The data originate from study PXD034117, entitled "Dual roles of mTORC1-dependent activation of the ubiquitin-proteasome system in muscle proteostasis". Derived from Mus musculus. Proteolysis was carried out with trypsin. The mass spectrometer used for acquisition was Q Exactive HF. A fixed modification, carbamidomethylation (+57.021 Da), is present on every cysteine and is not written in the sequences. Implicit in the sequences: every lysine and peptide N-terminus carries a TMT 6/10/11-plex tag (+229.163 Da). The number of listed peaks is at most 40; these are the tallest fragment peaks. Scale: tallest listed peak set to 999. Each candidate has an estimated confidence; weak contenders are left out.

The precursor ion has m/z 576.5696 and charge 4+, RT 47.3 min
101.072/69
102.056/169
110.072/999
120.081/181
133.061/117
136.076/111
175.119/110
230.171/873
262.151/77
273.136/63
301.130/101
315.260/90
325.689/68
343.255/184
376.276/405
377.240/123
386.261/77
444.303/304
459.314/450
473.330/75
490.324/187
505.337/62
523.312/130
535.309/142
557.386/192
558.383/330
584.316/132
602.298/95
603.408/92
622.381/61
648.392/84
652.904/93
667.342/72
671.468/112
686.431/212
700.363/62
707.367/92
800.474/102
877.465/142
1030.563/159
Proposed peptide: ITIENTEHYTHLVM(ox)K, probability 0.99
Modifications: oxidation on M14; Molecular formula: C97[13C]8H169N23[15N]2O30S; Theoretical neutral mass: 2302.2397 Da; Error: +4.2 ppm; Share of listed intensity explained: 73%; From protein: Titin (Ttn, A2ASS6); Protein positions: 32464-32478; Residues whose order the peaks leave open: T6-E7, Y9-L12
Explained peaks: 102.056 -> Imm-E, 110.072 -> Imm-H, 136.076 -> Imm-Y, 230.171 -> intact tag, 273.136 -> int. HY-CO, 301.130 -> int. HY, 315.260 -> a1, 343.255 -> b1, 376.276 -> y1, 444.303 -> b2, 459.314 -> y2-CH4SO, 523.312 -> y2, 557.386 -> b3, 558.383 -> y3-CH4SO, 584.316 -> b8++, 622.381 -> y3, 671.468 -> y4-CH4SO, 686.431 -> b4, 707.367 -> b10-H2O++, 800.474 -> b5, 1030.563 -> b7